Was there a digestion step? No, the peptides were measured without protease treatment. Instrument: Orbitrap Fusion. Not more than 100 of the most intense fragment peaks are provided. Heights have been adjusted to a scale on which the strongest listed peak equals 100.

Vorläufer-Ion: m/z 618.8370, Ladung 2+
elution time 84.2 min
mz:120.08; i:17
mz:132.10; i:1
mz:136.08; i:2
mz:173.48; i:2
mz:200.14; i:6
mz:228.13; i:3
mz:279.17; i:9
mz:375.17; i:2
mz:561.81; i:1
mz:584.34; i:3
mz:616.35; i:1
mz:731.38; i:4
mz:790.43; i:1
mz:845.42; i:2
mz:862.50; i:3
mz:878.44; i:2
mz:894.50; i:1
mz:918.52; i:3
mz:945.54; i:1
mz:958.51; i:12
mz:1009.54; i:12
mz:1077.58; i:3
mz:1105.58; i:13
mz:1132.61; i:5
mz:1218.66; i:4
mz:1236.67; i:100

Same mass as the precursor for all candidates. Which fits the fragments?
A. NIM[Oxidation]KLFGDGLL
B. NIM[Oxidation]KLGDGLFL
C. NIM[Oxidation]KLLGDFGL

Result: B, NIM[Oxidation]KLGDGLFL.

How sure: 98%
Peak annotations: y1 (132.10), y2 (279.17), y8 (862.50), y9 (1009.54), y10 2+ (561.81), b2 (228.13), b3 (375.17), b5 (616.35), b8 (845.42), b9 (958.51), b10 (1105.58), y9-CH4SO (945.54), b9-CH4SO (894.50), a2 (200.14), a10 (1077.58), p (1236.67), imm(F) (120.08)